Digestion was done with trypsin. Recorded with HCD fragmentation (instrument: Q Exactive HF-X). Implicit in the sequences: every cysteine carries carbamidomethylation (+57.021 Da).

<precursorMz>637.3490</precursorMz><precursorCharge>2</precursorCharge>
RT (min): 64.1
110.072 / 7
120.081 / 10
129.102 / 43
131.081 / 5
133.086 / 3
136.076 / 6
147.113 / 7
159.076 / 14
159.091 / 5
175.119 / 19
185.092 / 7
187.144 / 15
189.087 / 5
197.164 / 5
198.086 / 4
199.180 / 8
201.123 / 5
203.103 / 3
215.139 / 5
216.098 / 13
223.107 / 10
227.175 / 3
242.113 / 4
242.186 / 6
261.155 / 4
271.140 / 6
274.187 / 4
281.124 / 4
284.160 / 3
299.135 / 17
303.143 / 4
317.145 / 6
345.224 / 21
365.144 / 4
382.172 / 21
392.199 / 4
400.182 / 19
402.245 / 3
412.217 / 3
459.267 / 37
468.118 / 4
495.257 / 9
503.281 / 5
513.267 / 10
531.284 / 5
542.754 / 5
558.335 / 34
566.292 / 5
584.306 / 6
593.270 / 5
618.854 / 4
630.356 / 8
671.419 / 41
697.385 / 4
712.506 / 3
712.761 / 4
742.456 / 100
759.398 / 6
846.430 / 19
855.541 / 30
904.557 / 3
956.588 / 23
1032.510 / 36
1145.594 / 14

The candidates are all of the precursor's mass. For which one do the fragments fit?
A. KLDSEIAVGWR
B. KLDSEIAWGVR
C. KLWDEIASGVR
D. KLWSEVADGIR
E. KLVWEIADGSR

D, peptide KLWSEVADGIR. Matched b and y fragment ions: 4 for A, 5 for B, 6 for C, 9 for D and 4 for E.

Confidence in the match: 0.99
Interpreted peaks:
m/z 175.119: y1
m/z 345.224: y3
m/z 531.284: y5
m/z 630.356: y6
m/z 759.398: y7
m/z 846.430: y8
m/z 1032.510: y9
m/z 1145.594: y10
m/z 242.186: b2
m/z 159.091: imm(W)
Probably mixed in: TGGTTIALVGQVR/2 at m/z 636.87, with b2 159.076, b3 216.098, y2 274.187, b4 317.145, y3 402.245, y4 459.267, y5 558.335, y6 671.419, y7 742.456, y8 855.541, y9 956.588